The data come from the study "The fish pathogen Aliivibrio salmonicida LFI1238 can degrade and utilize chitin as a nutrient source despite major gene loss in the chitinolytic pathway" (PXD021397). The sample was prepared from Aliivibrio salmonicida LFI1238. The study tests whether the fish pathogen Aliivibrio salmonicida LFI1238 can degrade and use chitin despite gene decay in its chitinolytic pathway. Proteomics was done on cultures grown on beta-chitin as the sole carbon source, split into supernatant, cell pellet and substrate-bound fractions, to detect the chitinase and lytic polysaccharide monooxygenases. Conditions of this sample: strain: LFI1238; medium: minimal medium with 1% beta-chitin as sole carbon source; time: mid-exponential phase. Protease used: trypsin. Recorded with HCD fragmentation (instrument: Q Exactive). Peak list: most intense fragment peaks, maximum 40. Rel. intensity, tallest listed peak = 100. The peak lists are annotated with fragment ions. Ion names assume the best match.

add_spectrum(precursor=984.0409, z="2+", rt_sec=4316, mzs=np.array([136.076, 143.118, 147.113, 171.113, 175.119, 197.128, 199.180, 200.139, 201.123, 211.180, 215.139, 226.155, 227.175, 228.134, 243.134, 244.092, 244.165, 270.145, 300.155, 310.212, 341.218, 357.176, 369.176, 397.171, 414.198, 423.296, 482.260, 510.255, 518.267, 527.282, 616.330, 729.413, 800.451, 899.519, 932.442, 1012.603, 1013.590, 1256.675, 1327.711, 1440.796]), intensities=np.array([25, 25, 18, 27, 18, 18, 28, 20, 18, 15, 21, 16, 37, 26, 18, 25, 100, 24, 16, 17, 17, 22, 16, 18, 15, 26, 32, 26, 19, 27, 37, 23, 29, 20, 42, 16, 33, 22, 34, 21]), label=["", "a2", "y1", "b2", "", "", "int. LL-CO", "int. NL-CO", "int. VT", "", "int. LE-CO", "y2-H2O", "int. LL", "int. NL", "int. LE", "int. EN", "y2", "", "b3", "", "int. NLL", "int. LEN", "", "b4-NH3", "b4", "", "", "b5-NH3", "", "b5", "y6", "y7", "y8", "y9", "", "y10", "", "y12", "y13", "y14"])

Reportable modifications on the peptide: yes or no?
Modifications to report: none.

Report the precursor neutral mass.
Evaluating 2 × (m/z − 1.00728) gives 1966.067 Da.

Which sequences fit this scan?
GLENLLADELVALGVTDPK (0.99)

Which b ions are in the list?
b2, b3, b4 and b5.

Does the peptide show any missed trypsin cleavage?
No missed sites.

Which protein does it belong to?
Ribosomal RNA large subunit methyltransferase K/L (rlmL, B6ELD3), residues 11 to 29.

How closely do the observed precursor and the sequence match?
Taking 984.0384 as the calculated m/z, the error equals +2.5 ppm.